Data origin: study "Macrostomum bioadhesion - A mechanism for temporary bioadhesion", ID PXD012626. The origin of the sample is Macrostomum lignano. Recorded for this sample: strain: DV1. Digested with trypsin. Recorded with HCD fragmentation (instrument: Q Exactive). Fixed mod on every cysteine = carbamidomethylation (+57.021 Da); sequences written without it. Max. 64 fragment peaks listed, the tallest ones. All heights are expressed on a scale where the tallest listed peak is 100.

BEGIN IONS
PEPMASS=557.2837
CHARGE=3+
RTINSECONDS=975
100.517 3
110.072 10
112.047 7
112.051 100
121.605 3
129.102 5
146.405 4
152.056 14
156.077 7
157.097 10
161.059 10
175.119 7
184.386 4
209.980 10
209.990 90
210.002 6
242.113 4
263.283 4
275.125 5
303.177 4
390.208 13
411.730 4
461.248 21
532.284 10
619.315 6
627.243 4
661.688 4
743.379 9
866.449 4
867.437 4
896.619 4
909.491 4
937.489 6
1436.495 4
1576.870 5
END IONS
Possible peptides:
  SPGVRPAGSGANSAASGAR, 99%
Calculated mass: 1668.8292 Da
Intensity explained: 24%
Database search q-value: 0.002
Measured neutral mass: 1668.829 Da
Cleavage: one end was not made by the enzyme
Peaks accounted for: y5 = 461.248, y4 = 390.208, a2 = 157.097, y6 = 532.284, y17^2+ = 743.379, y1 = 175.119, y7 = 619.315, b11 = 937.489, b3 = 242.113, a11 = 909.491, y3 = 303.177, b10 = 866.449